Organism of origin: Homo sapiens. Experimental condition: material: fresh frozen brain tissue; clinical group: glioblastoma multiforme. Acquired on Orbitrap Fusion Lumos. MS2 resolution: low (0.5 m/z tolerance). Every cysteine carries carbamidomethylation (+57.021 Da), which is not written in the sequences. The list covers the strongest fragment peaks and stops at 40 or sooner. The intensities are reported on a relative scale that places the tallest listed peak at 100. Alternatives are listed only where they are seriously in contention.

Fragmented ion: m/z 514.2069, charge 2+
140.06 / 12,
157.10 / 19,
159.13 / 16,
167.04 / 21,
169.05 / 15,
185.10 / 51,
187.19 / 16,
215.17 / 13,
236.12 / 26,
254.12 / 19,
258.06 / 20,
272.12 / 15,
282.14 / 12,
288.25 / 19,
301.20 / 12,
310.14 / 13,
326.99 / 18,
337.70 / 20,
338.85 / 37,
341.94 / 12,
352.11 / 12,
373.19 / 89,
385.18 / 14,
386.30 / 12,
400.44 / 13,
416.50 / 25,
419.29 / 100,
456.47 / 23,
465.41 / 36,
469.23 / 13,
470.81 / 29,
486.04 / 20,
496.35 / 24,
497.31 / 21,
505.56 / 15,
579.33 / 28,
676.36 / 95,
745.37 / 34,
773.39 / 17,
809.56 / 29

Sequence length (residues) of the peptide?
8 residues.

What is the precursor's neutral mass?
The m/z less the proton mass (1.00728), all multiplied by 2, is 1026.399 Da.

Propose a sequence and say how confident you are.
SPS(ph)PCPFR, probability 98%

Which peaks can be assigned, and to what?
157.10: a2 or y1-H2O
167.04: b2-H2O
185.10: b2
254.12: b3-H3PO4
338.85: y5^2
352.11: b3
373.19: y6-H3PO4^2
419.29: y3
465.41: precursor-H3PO4^2
470.81: y7^2
505.56: precursor-H2O^2
579.33: y4
676.36: y5
745.37: y6-H3PO4

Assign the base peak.
Identity of m/z 419.29: y3 - the last 3 residues (PFR), charge 1+.

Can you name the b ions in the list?
b2 and b3.